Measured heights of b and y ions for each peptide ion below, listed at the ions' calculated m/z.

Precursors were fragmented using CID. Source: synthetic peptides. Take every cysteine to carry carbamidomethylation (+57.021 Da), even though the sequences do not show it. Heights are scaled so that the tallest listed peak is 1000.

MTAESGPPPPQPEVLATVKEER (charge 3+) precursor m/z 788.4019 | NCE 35
{433.175, 20} b4
{520.207, 10} b5
{577.229, 60} b6
{660.367, 20} y5
{748.409, 20} y13++
{761.415, 10} y6
{771.334, 30} b8
{796.936, 60} y14++
{845.462, 130} y15++
{893.989, 1000} y16++
{922.499, 330} y17++
{966.015, 280} y18++
{1030.537, 50} y19++
{1066.055, 20} y20++

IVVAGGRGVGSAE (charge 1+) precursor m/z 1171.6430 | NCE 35
{383.265, 24} b4
{440.287, 36} b5
{462.219, 36} y5
{497.308, 83} b6
{519.241, 83} y6
{653.409, 726} b7
{675.342, 95} y7
{710.431, 167} b8
{732.363, 131} y8
{789.385, 179} y9
{809.499, 167} b9
{860.422, 274} y10
{866.521, 167} b10
{953.553, 333} b11
{959.490, 190} y11
{1024.590, 1000} b12
{1058.559, 83} y12

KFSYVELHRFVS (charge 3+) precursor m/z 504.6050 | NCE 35
{313.171, 20} b5++
{323.177, 90} y5++
{379.719, 190} y6++
{444.240, 20} y7++
{508.288, 30} y4
{526.266, 20} b4
{575.306, 30} y9++
{580.814, 20} b9++
{618.822, 180} y10++
{625.334, 50} b5
{645.347, 150} y5
{654.348, 40} b10++
{692.356, 1000} y11++
{703.883, 40} b11++
{754.377, 90} b6
{758.431, 40} y6
{867.461, 20} b7
{887.473, 30} y7

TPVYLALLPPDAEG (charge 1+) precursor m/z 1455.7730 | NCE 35
{488.199, 10} y5
{574.324, 30} b5
{585.251, 1000} y6
{645.361, 60} b6
{698.336, 70} y7
{758.445, 240} b7
{811.420, 20} y8
{871.529, 950} b8
{882.457, 20} y9
{968.582, 50} b9
{1158.604, 20} y11
{1180.661, 20} b11
{1251.698, 110} b12
{1380.741, 100} b13

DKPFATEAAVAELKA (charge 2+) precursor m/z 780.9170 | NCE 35
{244.129, 40} b2
{331.234, 120} y3
{460.277, 70} y4
{488.250, 30} b4
{515.764, 10} b10++
{531.314, 210} y5
{537.295, 10} y11++
{551.282, 20} b11++
{559.287, 80} b5
{615.804, 50} b12++
{630.382, 100} y6
{659.356, 950} y13++
{660.335, 180} b6
{672.346, 40} b13++
{701.419, 160} y7
{723.404, 630} y14++
{736.393, 240} b14++
{772.456, 410} y8
{789.378, 30} b7
{860.415, 70} b8
{901.499, 150} y9
{931.452, 90} b9
{1002.547, 350} y10
{1030.520, 230} b10
{1073.584, 270} y11
{1101.557, 180} b11
{1220.652, 90} y12
{1230.600, 280} b12
{1317.705, 1000} y13
{1343.684, 360} b13

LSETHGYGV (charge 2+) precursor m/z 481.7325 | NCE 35
{175.108, 390} y2
{201.123, 350} b2
{313.151, 20} b6++
{330.166, 30} b3
{338.171, 50} y3
{381.674, 100} y7++
{395.193, 110} y4
{423.193, 130} b8++
{425.190, 130} y8++
{431.214, 40} b4
{532.251, 130} y5
{568.273, 150} b5
{625.294, 70} b6
{633.299, 330} y6
{762.342, 1000} y7
{788.357, 980} b7
{845.379, 360} b8
{849.374, 710} y8

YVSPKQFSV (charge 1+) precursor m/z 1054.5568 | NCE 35
{480.245, 30} y4
{575.319, 60} b5
{608.340, 140} y5
{703.377, 290} b6
{705.393, 1000} y6
{792.425, 490} y7
{850.446, 500} b7
{891.493, 10} y8
{937.478, 240} b8

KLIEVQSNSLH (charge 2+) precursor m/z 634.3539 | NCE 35
{242.186, 71} b2
{269.161, 60} y2
{279.138, 24} y5++
{343.167, 36} y6++
{355.270, 131} b3
{356.193, 131} y3
{392.701, 24} y7++
{456.761, 48} b8++
{470.236, 95} y4
{484.313, 131} b4
{500.277, 107} b9++
{513.764, 36} y9++
{556.819, 179} b10++
{557.268, 393} y5
{570.306, 393} y10++
{583.381, 286} b5
{685.326, 214} y6
{711.440, 238} b6
{784.395, 428} y7
{798.472, 95} b7
{912.515, 60} b8
{913.437, 464} y8
{999.547, 143} b9
{1026.521, 524} y9
{1112.631, 1000} b10
{1139.605, 298} y10

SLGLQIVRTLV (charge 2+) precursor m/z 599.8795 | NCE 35
{201.123, 20} b2
{258.145, 30} b3
{332.218, 30} y3
{371.229, 50} b4
{414.769, 10} y7++
{434.274, 60} b8++
{471.311, 20} y8++
{484.798, 430} b9++
{488.319, 190} y4
{499.287, 60} b5
{541.340, 1000} b10++
{556.364, 40} y10++
{587.388, 200} y5
{612.372, 40} b6
{700.472, 110} y6
{711.440, 80} b7
{828.530, 100} y7
{867.541, 100} b8
{968.589, 170} b9
{998.636, 50} y9
{1081.673, 30} b10

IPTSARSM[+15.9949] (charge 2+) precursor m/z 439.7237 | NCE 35
{211.144, 70} b2
{312.192, 20} b3
{334.655, 60} y6++
{383.182, 1000} y7++
{399.224, 20} b4
{409.186, 20} y3
{480.223, 40} y4
{567.255, 80} y5
{668.303, 220} y6
{765.356, 60} y7

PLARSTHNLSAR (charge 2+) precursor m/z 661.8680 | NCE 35
{211.144, 119} b2
{246.156, 48} y2
{282.181, 95} b3
{333.188, 119} y3
{382.214, 95} b7++
{438.282, 310} b4
{439.236, 762} b8++
{443.230, 48} y8++
{446.272, 190} y4
{495.778, 286} b9++
{521.281, 167} y9++
{525.314, 167} b5
{539.294, 357} b10++
{556.800, 500} y10++
{560.315, 310} y5
{574.812, 262} b11++
{613.342, 214} y11++
{626.362, 143} b6
{697.374, 357} y6
{763.421, 286} b7
{798.422, 357} y7
{877.464, 286} b8
{885.454, 1000} y8
{990.548, 310} b9
{1077.580, 71} b10
{1148.617, 571} b11

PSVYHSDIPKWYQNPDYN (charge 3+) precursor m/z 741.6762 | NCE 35
{296.124, 40} y2
{393.674, 20} b7++
{450.217, 20} b8++
{508.204, 160} y4
{562.790, 30} b10++
{584.283, 10} b5
{622.247, 80} y5
{655.830, 30} b11++
{662.801, 70} y10++
{671.315, 10} b6
{719.344, 20} y11++
{750.305, 20} y6
{786.342, 30} b7
{801.391, 270} b13++
{858.412, 680} b14++
{899.426, 140} b8
{906.939, 40} b15++
{913.369, 20} y7
{964.452, 610} b16++
{1045.984, 1000} b17++
{1099.448, 20} y8

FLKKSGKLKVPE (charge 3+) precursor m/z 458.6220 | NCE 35
{148.060, 20} y1
{245.113, 780} y2
{261.160, 120} b2
{344.182, 80} y3
{357.231, 40} y6++
{385.742, 60} y7++
{389.255, 30} b3
{395.253, 340} b7++
{429.258, 100} y8++
{451.795, 30} b8++
{472.277, 40} y4
{493.306, 160} y9++
{515.842, 150} b9++
{517.350, 50} b4
{557.353, 1000} y10++
{565.376, 710} b10++
{585.361, 240} y5
{604.382, 70} b5
{613.903, 370} b11++
{661.403, 10} b6
{713.456, 10} y6
{770.477, 50} y7
{789.498, 20} b7
{857.509, 40} y8
{902.582, 10} b8
{985.604, 30} y9

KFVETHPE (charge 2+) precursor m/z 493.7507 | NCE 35
{245.113, 1000} y2
{371.698, 500} b6++
{711.331, 500} y6
{742.388, 1000} b6
{858.399, 1000} y7